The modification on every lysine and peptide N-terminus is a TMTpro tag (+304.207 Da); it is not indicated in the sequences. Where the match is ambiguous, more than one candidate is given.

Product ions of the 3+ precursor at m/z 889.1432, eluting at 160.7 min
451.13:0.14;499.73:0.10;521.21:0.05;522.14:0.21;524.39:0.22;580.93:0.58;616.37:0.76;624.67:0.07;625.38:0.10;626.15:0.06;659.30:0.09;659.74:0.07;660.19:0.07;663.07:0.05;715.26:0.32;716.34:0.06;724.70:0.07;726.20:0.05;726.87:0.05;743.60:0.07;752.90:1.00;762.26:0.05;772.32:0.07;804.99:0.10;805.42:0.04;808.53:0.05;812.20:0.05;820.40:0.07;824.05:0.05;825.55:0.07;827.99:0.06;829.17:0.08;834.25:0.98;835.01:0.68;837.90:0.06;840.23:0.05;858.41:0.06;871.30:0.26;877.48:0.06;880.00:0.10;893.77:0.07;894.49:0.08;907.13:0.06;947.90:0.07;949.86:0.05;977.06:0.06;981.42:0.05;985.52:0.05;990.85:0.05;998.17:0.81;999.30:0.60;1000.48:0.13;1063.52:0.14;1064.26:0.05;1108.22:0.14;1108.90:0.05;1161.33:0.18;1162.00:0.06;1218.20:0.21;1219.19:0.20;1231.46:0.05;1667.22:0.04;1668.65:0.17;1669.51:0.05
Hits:
#1 DTAAVSVVLASEGYPESYAK	99%
Mods: only the fixed ones | Formula: C107[13C]14H191N23[15N]4O39 | Bond coverage: 12 of 19 | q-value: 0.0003 | Neutral mass: 2664.408 Da
Fragment matches:
mz,ion
451.13,y1
499.73,y6²⁺
521.21,b2
522.14,y2
580.93,y7²⁺ or b9²⁺
616.37,b10²⁺
659.74,b11²⁺
663.07,b4
715.26,b12-H2O²⁺
752.90,b13²⁺
762.26,b5
772.32,y4
834.25,b14²⁺
990.85,b17²⁺
998.17,y6
999.30,y6 isotope
1063.52,b18-H2O²⁺
1108.22,b19²⁺
1161.33,y7
1218.20,y8
1219.19,y8 isotope
1231.46,b10

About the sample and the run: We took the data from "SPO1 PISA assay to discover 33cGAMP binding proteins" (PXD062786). Sampled organism(s): Bacillus phage SPO1. Protease: trypsin. MS instrument: Orbitrap Eclipse | fragmentation: CID. MS2 resolution: low (0.5 m/z tolerance).